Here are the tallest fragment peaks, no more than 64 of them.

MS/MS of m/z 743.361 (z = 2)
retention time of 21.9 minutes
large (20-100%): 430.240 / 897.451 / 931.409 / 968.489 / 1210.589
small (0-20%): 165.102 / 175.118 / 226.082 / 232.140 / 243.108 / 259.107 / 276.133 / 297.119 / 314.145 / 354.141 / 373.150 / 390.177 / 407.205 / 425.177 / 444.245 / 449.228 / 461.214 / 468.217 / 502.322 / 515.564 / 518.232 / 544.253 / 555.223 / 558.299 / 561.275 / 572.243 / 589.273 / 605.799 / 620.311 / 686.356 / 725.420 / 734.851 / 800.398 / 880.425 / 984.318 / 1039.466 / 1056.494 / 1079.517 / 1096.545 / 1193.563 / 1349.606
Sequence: FQNQAPNQQPTGR, almost certain
Modified residues: none
Formula: C62H96N22O21
Calculated monoisotopic mass: 1484.7120 Da
Explained intensity: 80%
Backbone bonds with an ion: 10 of 12
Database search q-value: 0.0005
Precursor neutral mass: 1484.707 Da
Order not shown by the fragments: F1-Q2, P10-T11
Labelled peaks: y8 at 897.45 | y11 at 1210.59 | y9 at 968.49 | y4 at 430.24 | b2 at 276.13 | y10 at 1096.55 | internal QN at 243.11 | b5 at 589.27 | b4 at 518.23 | y5 at 558.30 | internal NQA at 314.15 | y8-NH3 at 880.43 | b3 at 390.18 | b2-NH3 at 259.11 | y11-NH3 at 1193.56 | b5-NH3 at 572.24 | y7 at 800.40 | internal PNQQ at 468.22 | y2 at 232.14 | parent-NH3 2+ at 734.85 | y6 at 686.36 | y10-NH3 at 1079.52 | b3-NH3 at 373.15 | b9-NH3 at 1039.47 | y8 2+ at 449.23 | y1 at 175.12 | a5 at 561.28 | y11 2+ at 605.80

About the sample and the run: The sample was sourced from Arabidopsis thaliana. Proteins were digested with trypsin.